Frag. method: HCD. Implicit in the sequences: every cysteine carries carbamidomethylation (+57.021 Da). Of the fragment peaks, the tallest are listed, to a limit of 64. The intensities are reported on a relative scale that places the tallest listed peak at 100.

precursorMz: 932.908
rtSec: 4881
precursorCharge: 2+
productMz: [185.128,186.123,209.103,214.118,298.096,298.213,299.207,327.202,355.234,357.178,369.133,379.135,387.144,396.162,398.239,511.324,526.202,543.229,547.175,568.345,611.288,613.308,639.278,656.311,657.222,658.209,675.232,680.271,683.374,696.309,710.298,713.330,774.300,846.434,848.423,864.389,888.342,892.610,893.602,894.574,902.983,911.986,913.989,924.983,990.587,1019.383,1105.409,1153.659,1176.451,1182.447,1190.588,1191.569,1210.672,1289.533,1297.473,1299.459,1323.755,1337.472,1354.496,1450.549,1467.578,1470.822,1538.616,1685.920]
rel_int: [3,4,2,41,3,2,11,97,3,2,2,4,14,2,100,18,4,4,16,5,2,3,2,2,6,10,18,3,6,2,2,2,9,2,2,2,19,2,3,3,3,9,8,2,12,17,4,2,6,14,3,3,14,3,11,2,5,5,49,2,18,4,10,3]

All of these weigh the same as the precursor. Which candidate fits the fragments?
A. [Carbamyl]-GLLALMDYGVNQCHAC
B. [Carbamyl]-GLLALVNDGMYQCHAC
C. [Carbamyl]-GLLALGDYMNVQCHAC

Option C: [Carbamyl]-GLLALGDYMNVQCHAC.

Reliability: 0.99
Matched peaks: int. LA 185.128 | a2 186.123 | int. HA 209.103 | b2 214.118 | int. CH 298.096 | int. LLA 298.213 | a3 299.207 | b3 327.202 | int. LALG 355.234 | int. ALGD 357.178 | y3-H2O 369.133 | y3 387.144 | b4 398.239 | b5 511.324 | y4 547.175 | b6 568.345 | y5-NH3 658.209 | y5 675.232 | b7 683.374 | y6 774.300 | b8 846.434 | y7 888.342 | y8 1019.383 | y9 1182.447 | b11 1190.588 | y10 1297.473 | y11-NH3 1337.472 | y11 1354.496 | y12-NH3 1450.549 | y12 1467.578 | y13 1538.616